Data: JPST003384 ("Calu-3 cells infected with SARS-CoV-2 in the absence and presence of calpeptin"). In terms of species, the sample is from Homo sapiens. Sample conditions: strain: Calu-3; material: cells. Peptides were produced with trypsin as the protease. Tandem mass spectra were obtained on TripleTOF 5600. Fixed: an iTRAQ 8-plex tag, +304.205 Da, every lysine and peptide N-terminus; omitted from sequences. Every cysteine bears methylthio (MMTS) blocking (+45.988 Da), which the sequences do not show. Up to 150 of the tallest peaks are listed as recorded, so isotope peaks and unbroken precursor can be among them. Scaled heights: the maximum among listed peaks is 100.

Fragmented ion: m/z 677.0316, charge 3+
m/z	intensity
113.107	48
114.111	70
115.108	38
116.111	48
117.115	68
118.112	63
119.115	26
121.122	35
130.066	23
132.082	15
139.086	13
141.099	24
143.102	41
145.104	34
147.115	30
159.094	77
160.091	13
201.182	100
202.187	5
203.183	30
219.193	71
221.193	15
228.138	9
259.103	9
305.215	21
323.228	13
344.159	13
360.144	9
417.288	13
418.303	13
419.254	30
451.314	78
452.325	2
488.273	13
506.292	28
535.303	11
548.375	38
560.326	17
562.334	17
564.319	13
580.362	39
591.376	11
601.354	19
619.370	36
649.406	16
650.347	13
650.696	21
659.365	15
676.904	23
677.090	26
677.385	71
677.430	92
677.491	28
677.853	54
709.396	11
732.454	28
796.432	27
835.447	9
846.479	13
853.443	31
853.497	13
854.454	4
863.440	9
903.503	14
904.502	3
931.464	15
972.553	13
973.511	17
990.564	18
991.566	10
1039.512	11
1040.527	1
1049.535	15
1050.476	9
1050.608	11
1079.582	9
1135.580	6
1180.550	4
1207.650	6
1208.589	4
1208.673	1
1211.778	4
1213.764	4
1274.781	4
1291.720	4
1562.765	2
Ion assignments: reporter (113.107); reporter (114.111); reporter (115.108); reporter (116.111); reporter (117.115); reporter (118.112); reporter (119.115); reporter (121.122); imm W (159.094); NGS internal (259.103); b1 (419.254); y1 (451.314); b2-H2O (488.273); b2 (506.292); y2 (580.362); a3 (591.376); b3-H2O (601.354); b3 (619.370); y3 (709.396); b4 (732.454); y4 (796.432); y5-H2O (835.447); y5 (853.443); y5 13C (854.454); b6 (903.503); b6 13C (904.502); b7-H2O (972.553); b7-NH3 (973.511); b7 (990.564); b7 13C (991.566)
Likeliest peptide: NSLLNGSWGSEEK (0.99)
Elemental formula: C74[13C]14H141N23[15N]2O29
Calculated monoisotopic mass: 2028.0737 Da
Mass error: -0.4 ppm
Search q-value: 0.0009
Protein's organism: Homo sapiens
Observed mass: 2028.073 Da